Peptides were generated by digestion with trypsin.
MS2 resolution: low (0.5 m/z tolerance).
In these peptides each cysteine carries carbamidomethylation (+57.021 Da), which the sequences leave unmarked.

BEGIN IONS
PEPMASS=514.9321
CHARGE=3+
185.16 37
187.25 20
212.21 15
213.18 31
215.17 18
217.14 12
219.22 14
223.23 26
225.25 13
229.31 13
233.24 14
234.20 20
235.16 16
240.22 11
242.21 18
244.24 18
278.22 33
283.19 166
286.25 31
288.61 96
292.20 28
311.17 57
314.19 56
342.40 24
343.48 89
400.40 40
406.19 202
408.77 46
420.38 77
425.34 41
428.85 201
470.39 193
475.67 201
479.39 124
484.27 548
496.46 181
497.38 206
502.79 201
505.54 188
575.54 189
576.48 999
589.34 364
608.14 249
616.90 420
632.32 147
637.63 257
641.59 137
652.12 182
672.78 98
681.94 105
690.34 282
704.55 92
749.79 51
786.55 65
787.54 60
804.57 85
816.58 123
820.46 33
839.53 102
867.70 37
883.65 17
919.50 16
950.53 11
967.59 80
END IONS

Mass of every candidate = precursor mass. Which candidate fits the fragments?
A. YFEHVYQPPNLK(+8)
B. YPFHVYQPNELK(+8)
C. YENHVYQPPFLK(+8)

YFEHVYQPPNLK(+8), choice A. In terms of matched b and y ions, the counts are 13 for A, 3 for B and 1 for C.

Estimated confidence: 0.90
Alternative assignments: YFEVHYQPPNLK(+8) (prob. 0.05)
Interpreted peaks for the first candidate: {"283.19": "a2", "311.17": "b2", "420.38": "b6^2", "479.39": "y4", "484.27": "b7^2 or y8^2", "576.48": "y5", "608.14": "y10-18^2", "616.90": "y10^2", "690.34": "y11^2", "704.55": "y6", "839.53": "b6", "867.70": "y7", "967.59": "b7"}